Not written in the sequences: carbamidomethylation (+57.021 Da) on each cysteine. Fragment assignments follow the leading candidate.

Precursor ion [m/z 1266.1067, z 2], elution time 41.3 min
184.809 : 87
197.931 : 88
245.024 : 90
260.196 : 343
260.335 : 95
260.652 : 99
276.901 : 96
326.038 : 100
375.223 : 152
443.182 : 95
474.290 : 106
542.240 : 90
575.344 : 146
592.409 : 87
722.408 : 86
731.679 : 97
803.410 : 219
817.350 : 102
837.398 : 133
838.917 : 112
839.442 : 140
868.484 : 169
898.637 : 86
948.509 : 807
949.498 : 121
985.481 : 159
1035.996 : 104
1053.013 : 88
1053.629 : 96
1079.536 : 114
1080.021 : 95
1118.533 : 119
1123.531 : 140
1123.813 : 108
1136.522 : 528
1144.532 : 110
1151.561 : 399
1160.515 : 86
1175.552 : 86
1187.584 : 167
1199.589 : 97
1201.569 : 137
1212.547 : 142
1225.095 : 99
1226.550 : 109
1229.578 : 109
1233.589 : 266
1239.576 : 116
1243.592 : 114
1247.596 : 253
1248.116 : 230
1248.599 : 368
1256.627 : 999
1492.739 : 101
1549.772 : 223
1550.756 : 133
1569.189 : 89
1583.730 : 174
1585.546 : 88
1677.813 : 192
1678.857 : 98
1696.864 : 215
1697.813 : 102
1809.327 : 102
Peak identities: y2 at 260.196, y3 at 375.223, b5-H2O at 443.182, y4 at 474.290, y5 at 575.344, y6 at 722.408, b8-H2O at 817.350, y8 at 948.509, y17²⁺ at 985.481, y18²⁺ at 1035.996, y19²⁺ at 1079.536, b21²⁺ at 1136.522, y21²⁺ at 1151.561, y13 at 1492.739, y14 at 1549.772, b15 at 1583.730, y15-H2O at 1678.857, y15 at 1696.864
Shortlist: {"TQGSSTSWFGSNQSKPEFTVDLK": "confident"}
PTMs: none; Molecular formula: C111H167N29O39; Precursor error: +0.5 ppm; Observed mass: 2530.199 Da; Residues the ladder does not order: T1-Q2, G3-S4, S7-W8, S11-K15, P16-E17, L22-K23

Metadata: Sample details: run type: standard. Fragmentation was done with HCD. No biological sample was used; the peptides were synthesised.